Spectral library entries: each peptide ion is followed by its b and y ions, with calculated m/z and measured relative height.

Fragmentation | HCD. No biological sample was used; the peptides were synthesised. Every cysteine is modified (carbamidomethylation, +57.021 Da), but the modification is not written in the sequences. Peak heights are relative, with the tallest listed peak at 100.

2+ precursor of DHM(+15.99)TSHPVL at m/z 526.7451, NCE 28
{461.198, 100} b8++,{328.223, 86} y3,{253.093, 78} b2,{725.267, 76} b6,
{800.397, 46} y7,{363.137, 34} b6++,{469.232, 31} y8++,{411.664, 25} b7++,
{653.362, 18} y6,{400.129, 13} b3,{588.208, 10} b5,{231.170, 8} y2,
{552.314, 7} y5,{501.176, 6} b4,{465.282, 5} y4,{132.102, 3} y1

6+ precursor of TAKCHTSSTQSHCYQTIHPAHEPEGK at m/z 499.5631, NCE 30
{430.230, 100} y4,{204.134, 74} y2,{432.714, 63} y8++,{215.618, 50} y4++,
{864.421, 36} y8,{598.277, 35} b5,{501.244, 26} y9++,{696.331, 19} y6,
{173.092, 18} b2,{348.669, 18} y6++,{736.336, 18} y19+++,{767.368, 18} y7,
{333.177, 17} y3,{559.272, 17} y5,{299.642, 16} b5++,{350.166, 15} b6++,
{825.343, 14} b14++,{556.260, 13} y14+++,{593.251, 13} b15+++,{939.897, 12} b16++,
{147.113, 11} y1,{384.188, 10} y7++,{710.314, 10} b18+++,{833.886, 10} y14++,
{707.325, 9} y18+++,{889.373, 9} b15++,{766.344, 8} b20+++,{595.267, 5} b11++,
{608.309, 5} y11++,{672.339, 5} y12++,{753.870, 5} y13++,{765.347, 5} y20+++,
{461.218, 4} b4,{902.415, 4} y15++,{945.931, 4} y16++,{996.439, 4} b17++,
{1001.480, 4} y9,{288.812, 3} y8+++,{334.498, 3} y9+++

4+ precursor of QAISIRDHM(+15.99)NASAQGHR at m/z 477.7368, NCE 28
{369.199, 100} y3,{655.327, 71} y6,{497.258, 66} y4,{568.295, 56} y5,
{532.587, 36} y14+++,{570.281, 31} y15+++,{532.923, 27} b15+++,{175.119, 19} y1,
{593.960, 19} y16+++,{284.651, 15} y5++,{200.103, 13} b2,{312.178, 13} y2,
{706.341, 12} b13++,{494.225, 11} y9++,{698.318, 11} y12++,{840.407, 11} y8,
{249.133, 10} y4++,{726.364, 9} y7,{328.167, 8} y6++,{465.881, 8} y12+++,
{798.376, 8} y14++,{185.103, 7} y3++,{798.881, 7} b15++,{420.707, 6} y8++,
{562.754, 6} y10++,{363.686, 5} y7++,{503.576, 5} y13+++,{627.306, 3} b11++,
{156.593, 2} y2++,{313.187, 2} b3,{375.505, 2} y10+++,{447.551, 2} b12+++,
{591.788, 2} b10++

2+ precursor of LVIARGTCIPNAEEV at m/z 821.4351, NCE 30
{984.566, 100} b9,{658.304, 40} y6,{871.482, 20} b8,{213.160, 12} b2,
{633.853, 12} b12++,{1195.662, 10} b11,{1395.741, 10} b13,{1266.699, 8} b12,
{118.086, 7} y1,{247.129, 6} y2,{553.382, 6} b5,{711.451, 5} b7,
{598.334, 4} b11++,{376.171, 3} y3,{771.388, 3} y7,{1316.626, 3} y12,
{326.244, 2} b3,{436.245, 2} b8++,{447.209, 2} y4,{610.404, 2} b6,
{1429.710, 2} y13,{492.787, 1} b9++,{541.313, 1} b10++,{762.896, 1} b14++,
{1245.589, 1} y11

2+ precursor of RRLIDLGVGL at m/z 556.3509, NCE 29
{327.706, 100} b5++,{654.405, 34} b5,{462.293, 28} b8++,{458.297, 25} y5,
{490.804, 18} b9++,{189.123, 16} y2,{412.759, 13} b7++,{384.248, 7} b6++,
{132.102, 5} y1,{288.192, 4} y3,{824.510, 4} b7,{539.378, 3} b4,
{923.578, 3} b8,{313.210, 2} b2,{345.213, 2} y4,{980.600, 1} b9

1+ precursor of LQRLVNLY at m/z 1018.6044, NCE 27
{837.531, 100} b7,{398.251, 56} b3,{724.446, 34} b6,{777.462, 31} y6,
{610.404, 22} b5,{242.150, 12} b2,{511.335, 12} b4

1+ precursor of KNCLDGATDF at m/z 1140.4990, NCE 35
{631.287, 100} b5,{759.345, 45} b7,{975.420, 44} b9,{403.176, 36} b3,
{516.260, 34} b4,{243.145, 28} b2,{860.393, 21} b8,{688.308, 10} b6,
{281.113, 7} y2,{382.161, 5} y3

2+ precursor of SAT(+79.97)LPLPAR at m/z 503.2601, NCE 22
{553.346, 100} y5,{277.176, 11} y5++,{340.090, 11} b3,{343.209, 9} y3,
{453.174, 7} b4,{666.430, 6} y6,{159.076, 5} b2,{456.293, 3} y4,
{663.311, 2} b6,{847.444, 2} y7,{175.119, 1} y1

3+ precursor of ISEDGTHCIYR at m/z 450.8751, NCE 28
{619.267, 100} y10++,{511.230, 21} y8++,{575.751, 18} y9++,{453.716, 16} y7++,
{611.297, 13} y4,{748.356, 12} y5,{374.682, 9} y5++,{1021.452, 7} y8,
{201.123, 6} b2,{338.182, 5} y2,{451.266, 5} y3,{175.119, 4} y1,
{906.425, 4} y7,{425.205, 2} y6++,{849.404, 2} y6